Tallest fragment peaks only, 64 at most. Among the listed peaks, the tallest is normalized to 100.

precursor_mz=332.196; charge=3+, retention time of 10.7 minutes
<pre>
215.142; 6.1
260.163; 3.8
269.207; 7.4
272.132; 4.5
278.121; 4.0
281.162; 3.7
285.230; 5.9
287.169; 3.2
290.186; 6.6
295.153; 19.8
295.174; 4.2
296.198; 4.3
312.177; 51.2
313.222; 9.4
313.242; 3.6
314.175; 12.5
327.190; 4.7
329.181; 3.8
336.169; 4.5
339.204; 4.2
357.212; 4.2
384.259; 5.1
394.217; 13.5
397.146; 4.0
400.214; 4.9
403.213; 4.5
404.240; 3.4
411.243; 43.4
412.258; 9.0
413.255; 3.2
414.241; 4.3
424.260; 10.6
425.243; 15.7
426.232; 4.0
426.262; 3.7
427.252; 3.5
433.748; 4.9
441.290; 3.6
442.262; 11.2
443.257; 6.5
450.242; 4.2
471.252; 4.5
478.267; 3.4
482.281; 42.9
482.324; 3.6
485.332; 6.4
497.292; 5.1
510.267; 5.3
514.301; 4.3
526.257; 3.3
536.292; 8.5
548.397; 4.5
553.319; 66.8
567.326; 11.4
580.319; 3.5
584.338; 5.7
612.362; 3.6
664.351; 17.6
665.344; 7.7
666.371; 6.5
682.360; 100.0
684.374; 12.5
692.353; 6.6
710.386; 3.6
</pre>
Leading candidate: KALEAAVHR (99%)
PTMs: none; Molecular formula: C43H75N15O12; Order not shown by the fragments: A2-L3, H8-R9
Assigned peaks:
<pre>
215.142; 6.1 (unassigned)
260.163; 3.8 (unassigned)
269.207; 7.4 (unassigned)
272.132; 4.5 (unassigned)
278.121; 4.0 (unassigned)
281.162; 3.7 (unassigned)
285.230; 5.9 (a3)
287.169; 3.2 (unassigned)
290.186; 6.6 (unassigned)
295.153; 19.8 (y2-NH3)
295.174; 4.2 (unassigned)
296.198; 4.3 (b3-NH3)
312.177; 51.2 (y2)
313.222; 9.4 (b3)
313.242; 3.6 (unassigned)
314.175; 12.5 (unassigned)
327.190; 4.7 (unassigned)
329.181; 3.8 (unassigned)
336.169; 4.5 (unassigned)
339.204; 4.2 (unassigned)
357.212; 4.2 (unassigned)
384.259; 5.1 (unassigned)
394.217; 13.5 (y3-NH3)
397.146; 4.0 (unassigned)
400.214; 4.9 (unassigned)
403.213; 4.5 (unassigned)
404.240; 3.4 (unassigned)
411.243; 43.4 (y3)
412.258; 9.0 (unassigned)
413.255; 3.2 (unassigned)
414.241; 4.3 (unassigned)
424.260; 10.6 (unassigned)
425.243; 15.7 (unassigned)
426.232; 4.0 (unassigned)
426.262; 3.7 (unassigned)
427.252; 3.5 (unassigned)
433.748; 4.9 (y8^2+)
441.290; 3.6 (unassigned)
442.262; 11.2 (b4)
443.257; 6.5 (unassigned)
450.242; 4.2 (unassigned)
471.252; 4.5 (unassigned)
478.267; 3.4 (unassigned)
482.281; 42.9 (y4)
482.324; 3.6 (unassigned)
485.332; 6.4 (unassigned)
497.292; 5.1 (unassigned)
510.267; 5.3 (unassigned)
514.301; 4.3 (unassigned)
526.257; 3.3 (unassigned)
536.292; 8.5 (y5-NH3)
548.397; 4.5 (unassigned)
553.319; 66.8 (y5)
567.326; 11.4 (unassigned)
580.319; 3.5 (unassigned)
584.338; 5.7 (b6)
612.362; 3.6 (unassigned)
664.351; 17.6 (y6-H2O)
665.344; 7.7 (unassigned)
666.371; 6.5 (unassigned)
682.360; 100.0 (y6)
684.374; 12.5 (unassigned)
692.353; 6.6 (unassigned)
710.386; 3.6 (unassigned)
</pre>

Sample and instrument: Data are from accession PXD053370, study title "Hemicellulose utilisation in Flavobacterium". The material is from Flavobacterium sp. F52. The proteins were cleaved with trypsin. What were the spectra measured on? Orbitrap Fusion.